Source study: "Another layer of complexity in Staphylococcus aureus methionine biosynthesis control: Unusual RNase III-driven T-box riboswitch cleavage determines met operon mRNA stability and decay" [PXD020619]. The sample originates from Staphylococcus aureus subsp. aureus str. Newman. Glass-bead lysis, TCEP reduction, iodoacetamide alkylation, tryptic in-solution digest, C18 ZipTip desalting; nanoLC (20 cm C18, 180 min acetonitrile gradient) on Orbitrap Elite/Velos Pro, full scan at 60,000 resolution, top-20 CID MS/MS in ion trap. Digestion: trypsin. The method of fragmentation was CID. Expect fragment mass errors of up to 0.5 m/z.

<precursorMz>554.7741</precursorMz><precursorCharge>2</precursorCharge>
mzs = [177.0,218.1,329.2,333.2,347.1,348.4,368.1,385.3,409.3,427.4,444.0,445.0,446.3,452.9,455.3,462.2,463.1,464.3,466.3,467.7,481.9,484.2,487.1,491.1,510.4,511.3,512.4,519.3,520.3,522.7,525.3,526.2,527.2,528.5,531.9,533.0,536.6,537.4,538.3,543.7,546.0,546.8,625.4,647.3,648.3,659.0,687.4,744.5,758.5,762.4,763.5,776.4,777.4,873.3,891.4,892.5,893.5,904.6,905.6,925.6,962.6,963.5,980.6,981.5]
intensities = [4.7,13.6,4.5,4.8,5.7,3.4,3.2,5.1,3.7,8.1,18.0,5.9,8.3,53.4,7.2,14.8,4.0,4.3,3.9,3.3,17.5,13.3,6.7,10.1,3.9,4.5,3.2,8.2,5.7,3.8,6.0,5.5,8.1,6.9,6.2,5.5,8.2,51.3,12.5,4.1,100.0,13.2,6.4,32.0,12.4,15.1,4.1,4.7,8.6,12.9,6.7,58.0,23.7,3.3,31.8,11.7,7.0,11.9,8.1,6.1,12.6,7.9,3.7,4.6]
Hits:
- GFKEYHEAK | 99%
Formula: C51H73N13O15; Intensity explained: 63%; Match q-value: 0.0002; Protein match: Threonine synthase (thrC, A0A0H3KG89); Taxon: Staphylococcus aureus; Measured neutral mass: 1107.534 Da
Interpreted peaks: 218.1 y2, 329.2 y3-H2O, 333.2 b3, 347.1 y3, 446.3 b7++, 452.9 y7++, 462.2 b4, 463.1 b4 M+1, 466.3 y4-H2O, 481.9 b8++, 484.2 y4, 546.0 precursor-H2O++, 625.4 b5, 647.3 y5, 648.3 y5 M+1, 758.5 y6-H2O, 762.4 b6, 763.5 b6 M+1, 776.4 y6, 777.4 y6 M+1, 891.4 b7, 892.5 b7 M+1, 904.6 y7, 905.6 y7 M+1, 962.6 b8, 963.5 b8 M+1